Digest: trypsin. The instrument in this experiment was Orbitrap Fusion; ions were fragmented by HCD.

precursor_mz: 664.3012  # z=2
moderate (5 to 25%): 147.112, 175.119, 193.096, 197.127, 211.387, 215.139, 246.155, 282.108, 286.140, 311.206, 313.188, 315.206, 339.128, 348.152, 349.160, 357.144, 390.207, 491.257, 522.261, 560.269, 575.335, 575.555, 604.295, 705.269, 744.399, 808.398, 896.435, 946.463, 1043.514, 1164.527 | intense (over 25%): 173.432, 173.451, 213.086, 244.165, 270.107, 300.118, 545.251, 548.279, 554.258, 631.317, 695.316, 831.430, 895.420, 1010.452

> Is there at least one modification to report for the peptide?
Yes, it carries oxidation on M7.

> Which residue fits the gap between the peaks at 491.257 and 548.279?
With a residue mass of 57.021, glycine (G) matches the gap of 57.022.

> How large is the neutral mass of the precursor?
M = (m/z − 1.00728) × 2 = 1326.588 Da.

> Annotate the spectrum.
y1 at 175.119; y2 at 246.155; y4 at 390.207; y5 at 491.257; y6 at 548.279; y7 at 695.316; y8 at 808.398; y9 at 895.420; y10 at 1010.452; y11^2 at 554.258; y12 at 1164.527; y7-64 at 631.317; y8-64 at 744.399; y9-64 at 831.430; y10-64 at 946.463; y11-64 at 1043.514; y11-64^2 at 522.261; y11-18^2 at 545.251; a2 at 193.096; internal GPD at 270.107; internal PDS-18 at 282.108; internal PDS at 300.118

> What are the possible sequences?
1. YGPDSIM(ox)GTGSAR [high]

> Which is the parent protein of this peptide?
Formate dehydrogenase-H (Selenocysteine) (fdhF, Q180G2), residues 97 to 109.

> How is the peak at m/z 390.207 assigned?
The peak at m/z 390.207 comes from y4, that is, the last 4 residues (GSAR), charge 1+.

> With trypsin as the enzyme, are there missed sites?
Zero missed sites.

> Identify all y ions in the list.
y1, y2, y4, y5, y6, y7, y8, y9, y10, y11 and y12.